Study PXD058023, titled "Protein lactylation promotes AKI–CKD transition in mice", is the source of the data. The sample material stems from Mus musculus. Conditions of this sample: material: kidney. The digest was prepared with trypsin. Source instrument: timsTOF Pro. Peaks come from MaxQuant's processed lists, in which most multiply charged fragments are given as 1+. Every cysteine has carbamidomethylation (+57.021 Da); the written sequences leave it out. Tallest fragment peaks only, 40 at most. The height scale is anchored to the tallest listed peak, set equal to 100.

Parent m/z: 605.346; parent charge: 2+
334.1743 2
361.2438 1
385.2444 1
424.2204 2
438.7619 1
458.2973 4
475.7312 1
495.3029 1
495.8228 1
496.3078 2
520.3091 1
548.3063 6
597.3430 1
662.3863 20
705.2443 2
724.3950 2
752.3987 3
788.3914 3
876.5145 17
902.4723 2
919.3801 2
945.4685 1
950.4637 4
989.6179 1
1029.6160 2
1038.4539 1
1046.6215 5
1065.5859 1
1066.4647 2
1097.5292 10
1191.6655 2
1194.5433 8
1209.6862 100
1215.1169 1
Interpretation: YGIK[hydroxyisobutyryl]GFPTIK
Confidence in the match: 90%
Alternative assignments: none close
Theoretical neutral mass: 1208.6805 Da; Share of listed intensity explained: 76%; Bonds covered: 6 of 9; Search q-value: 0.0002; Observed mass: 1208.677 Da
Annotated peaks:
ion	m/z
b3+	334.1743
y3+	361.2438
GIK[hydroxyisobutyryl] internal	385.2444
y7++	438.7619
y4+	458.2973
y8++	495.3029
a4+	520.3091
b4+	548.3063
y6+	662.3863
b6+	752.3987
y7+	876.5145
y9+	1046.6215
precursor+	1209.6862